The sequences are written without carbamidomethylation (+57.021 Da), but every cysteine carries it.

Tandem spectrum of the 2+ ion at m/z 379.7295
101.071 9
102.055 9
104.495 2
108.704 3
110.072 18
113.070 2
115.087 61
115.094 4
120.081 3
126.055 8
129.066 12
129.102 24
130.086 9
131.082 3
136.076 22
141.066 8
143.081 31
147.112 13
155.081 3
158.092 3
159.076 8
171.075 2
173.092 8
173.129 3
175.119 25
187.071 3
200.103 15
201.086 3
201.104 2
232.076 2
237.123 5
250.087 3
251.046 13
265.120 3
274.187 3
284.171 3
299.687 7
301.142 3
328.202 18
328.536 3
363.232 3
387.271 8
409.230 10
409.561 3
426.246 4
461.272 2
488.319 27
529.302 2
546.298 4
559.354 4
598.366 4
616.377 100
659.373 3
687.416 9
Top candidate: AAGATIVR [confident, 99%]
Precursor mass error: -0.3 ppm
Cleavages seen: 7 of 7
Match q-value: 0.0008
Measured neutral mass: 757.444 Da
Residues whose order the peaks leave open: none
Peak identities:
| m/z | ion |
|---|---|
| 101.071 | int(AG-CO) |
| 115.087 | a2 |
| 129.066 | int(AG) |
| 143.081 | b2 |
| 155.081 | int(AT-H2O) |
| 158.092 | y1-NH3 |
| 173.092 | int(AT) |
| 175.119 | y1 |
| 200.103 | b3 |
| 274.187 | y2 |
| 299.687 | y6-H2O++ |
| 387.271 | y3 |
| 488.319 | y4 |
| 559.354 | y5 |
| 598.366 | y6-H2O |
| 616.377 | y6 |
| 687.416 | y7 |

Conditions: Digestion was done with trypsin. MS2 spectra: HCD, acquired on Q Exactive HF.